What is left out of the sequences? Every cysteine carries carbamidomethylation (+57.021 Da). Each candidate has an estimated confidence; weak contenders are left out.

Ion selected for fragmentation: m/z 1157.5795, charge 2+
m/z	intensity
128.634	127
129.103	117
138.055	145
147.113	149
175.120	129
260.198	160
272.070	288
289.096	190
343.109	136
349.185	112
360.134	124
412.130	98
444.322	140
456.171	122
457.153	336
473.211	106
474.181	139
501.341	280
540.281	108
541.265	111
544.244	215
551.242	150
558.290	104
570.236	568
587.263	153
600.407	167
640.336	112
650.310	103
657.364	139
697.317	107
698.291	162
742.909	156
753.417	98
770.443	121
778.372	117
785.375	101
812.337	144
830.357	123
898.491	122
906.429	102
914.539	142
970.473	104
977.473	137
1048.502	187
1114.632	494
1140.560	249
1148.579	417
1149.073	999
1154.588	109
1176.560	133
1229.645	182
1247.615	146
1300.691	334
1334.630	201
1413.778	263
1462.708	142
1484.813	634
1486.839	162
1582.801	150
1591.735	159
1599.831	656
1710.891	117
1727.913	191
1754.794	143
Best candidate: QCANLQN(deam)AIADAEQRGELALK
ID confidence: firm, 99%
Alternatives: none close
Molecular formula: C95H160N30O35S; Explained intensity: 62%; Protein: Keratin, type II cytoskeletal 5 (KRT5, P13647); Position in protein: 406-426; Species: Homo sapiens; Measured neutral mass: 2313.144 Da
Annotation: 147.113: y1, 260.198: y2, 444.322: y4, 914.539: y8, 1114.632: y10, 1229.645: y11, 1300.691: y12, 1413.778: y13, 1484.813: y14, 742.909: y14(2+), 1599.831: y15, 1727.913: y16, 289.096: b2, 360.134: b3, 474.181: b4, 587.263: b5, 830.357: b7, 129.103: y1-H2O, 1582.801: y15-NH3, 1710.891: y16-NH3, 272.070: b2-NH3, 343.109: b3-NH3, 456.171: b4-H2O, 457.153: b4-NH3, 570.236: b5-NH3, 697.317: b6-H2O, 698.291: b6-NH3, 812.337: b7-H2O, 1148.579: prec-H2O(2+), 1149.073: prec-NH3(2+)

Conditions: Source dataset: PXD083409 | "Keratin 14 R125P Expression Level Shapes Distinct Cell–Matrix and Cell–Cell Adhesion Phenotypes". Organism of origin: Homo sapiens. Recorded for this sample: material: integrin adhesion complexes from keratinocytes; time: 72 h culture; extract: DTBP-crosslinked integrin adhesion complex isolation, in-gel trypsin digestion. Digestion: trypsin. Measurements were performed with Q Exactive HF as the instrument.